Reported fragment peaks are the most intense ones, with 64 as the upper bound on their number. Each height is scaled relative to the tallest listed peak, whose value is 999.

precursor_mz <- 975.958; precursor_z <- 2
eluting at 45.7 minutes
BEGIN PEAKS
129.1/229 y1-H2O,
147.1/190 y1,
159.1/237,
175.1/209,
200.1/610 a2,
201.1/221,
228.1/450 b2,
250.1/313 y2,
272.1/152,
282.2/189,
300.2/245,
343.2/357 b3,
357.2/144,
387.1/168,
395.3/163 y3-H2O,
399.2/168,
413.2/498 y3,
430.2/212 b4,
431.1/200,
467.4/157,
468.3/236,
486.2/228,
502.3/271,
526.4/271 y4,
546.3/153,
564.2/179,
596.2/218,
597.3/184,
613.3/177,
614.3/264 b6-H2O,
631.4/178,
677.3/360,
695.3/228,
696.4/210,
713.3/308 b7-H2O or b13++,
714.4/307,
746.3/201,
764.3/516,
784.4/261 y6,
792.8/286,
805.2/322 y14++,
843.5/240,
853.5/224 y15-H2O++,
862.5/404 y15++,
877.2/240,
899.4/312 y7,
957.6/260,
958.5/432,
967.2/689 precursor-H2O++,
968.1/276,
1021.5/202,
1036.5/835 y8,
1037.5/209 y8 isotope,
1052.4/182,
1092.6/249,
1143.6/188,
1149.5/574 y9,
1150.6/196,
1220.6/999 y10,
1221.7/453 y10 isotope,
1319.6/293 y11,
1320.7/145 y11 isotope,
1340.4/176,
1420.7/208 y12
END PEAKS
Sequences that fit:
  NLDSTTVAIHDEEIYCK, confident
Calculated mass: 1949.9041 Da | Order not fixed by the main ion series: N1-L2

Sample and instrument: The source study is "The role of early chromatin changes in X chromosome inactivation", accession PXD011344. In terms of species, the sample is from Mus musculus. The sample: strain: TX1072 female embryonic stem cell line or derived clone; material: embryonic stem cell nuclear extract; extract: anti-FLAG immunoprecipitation, on-bead digest. enzyme=trypsin. Spectra were acquired by HCD fragmentation; the instrument was Orbitrap Fusion. The fragment scans are low resolution (about ±0.5 m/z).